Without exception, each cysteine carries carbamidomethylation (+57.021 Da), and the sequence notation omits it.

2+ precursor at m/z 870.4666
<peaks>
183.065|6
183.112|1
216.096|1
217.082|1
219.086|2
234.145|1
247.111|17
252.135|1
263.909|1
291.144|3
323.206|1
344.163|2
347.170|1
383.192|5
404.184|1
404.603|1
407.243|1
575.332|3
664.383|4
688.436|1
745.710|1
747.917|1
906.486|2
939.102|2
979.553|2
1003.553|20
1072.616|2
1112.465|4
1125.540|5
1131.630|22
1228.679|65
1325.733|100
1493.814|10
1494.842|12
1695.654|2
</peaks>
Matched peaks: {"906.486": "y7", "1131.630": "y9 +PK", "1228.679": "y10 +P", "1325.733": "y11 +P", "1493.814": "y13 +PA", "247.111": "b2 +VM[Oxidation]", "344.163": "b3 +P", "575.332": "y4-NH3", "183.112": "b2-CH4SO", "323.206": "int(PPK)"}
Call: VM[Oxidation]PAPPPKENAW[Trp->Kynurenin]VKR
Confidence: 35%
Not ruled out: something else (confidence 65%)

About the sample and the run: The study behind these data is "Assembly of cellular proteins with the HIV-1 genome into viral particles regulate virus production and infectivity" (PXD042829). The sample is from Homo sapiens. Sample conditions: strain: SupT1; material: Flag immunoprecipitate from cell lysate. Proteolysis: trypsin. The measurements were made on Q Exactive. The software merged each recognised isotope cluster into one peak at charge 1.